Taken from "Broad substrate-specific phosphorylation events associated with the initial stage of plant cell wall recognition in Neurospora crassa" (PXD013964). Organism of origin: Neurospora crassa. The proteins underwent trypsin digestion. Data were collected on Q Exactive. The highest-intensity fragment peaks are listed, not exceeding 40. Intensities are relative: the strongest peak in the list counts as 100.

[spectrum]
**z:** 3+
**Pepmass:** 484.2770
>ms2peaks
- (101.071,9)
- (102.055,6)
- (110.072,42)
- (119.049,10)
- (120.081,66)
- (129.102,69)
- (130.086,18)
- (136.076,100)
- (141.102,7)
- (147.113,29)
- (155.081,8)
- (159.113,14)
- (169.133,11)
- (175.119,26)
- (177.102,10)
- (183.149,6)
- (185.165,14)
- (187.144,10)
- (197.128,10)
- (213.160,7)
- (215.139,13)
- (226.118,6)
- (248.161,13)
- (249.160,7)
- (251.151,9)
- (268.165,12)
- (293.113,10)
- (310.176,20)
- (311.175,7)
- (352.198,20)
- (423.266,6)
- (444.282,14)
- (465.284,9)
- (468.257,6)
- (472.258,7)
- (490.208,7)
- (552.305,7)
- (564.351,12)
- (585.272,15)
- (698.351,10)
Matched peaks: 147.113 y1 | 248.161 y2 | 444.282 y4 | 215.139 b2 | 352.198 b3 | 465.284 b4 | 564.351 b5 | 129.102 y1-H2O | 130.086 y1-NH3 | 197.128 b2-H2O | 187.144 a2 | 110.072 immonium H
Top hit: LTHLVLTDNPVTK
Chance of being right: 90%
Mods: none
Molecular formula: C65H111N17O20
Monoisotopic mass: 1449.8191 Da
Intensity explained: 38%
Backbone bonds with an ion: 7 of 12
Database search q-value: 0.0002
From protein: U2 small nuclear ribonucleoprotein A' (lea-1, Q7S9P4)
Organism: Neurospora crassa
Order not shown by the fragments: L1-T2, L6-N9, P10-V11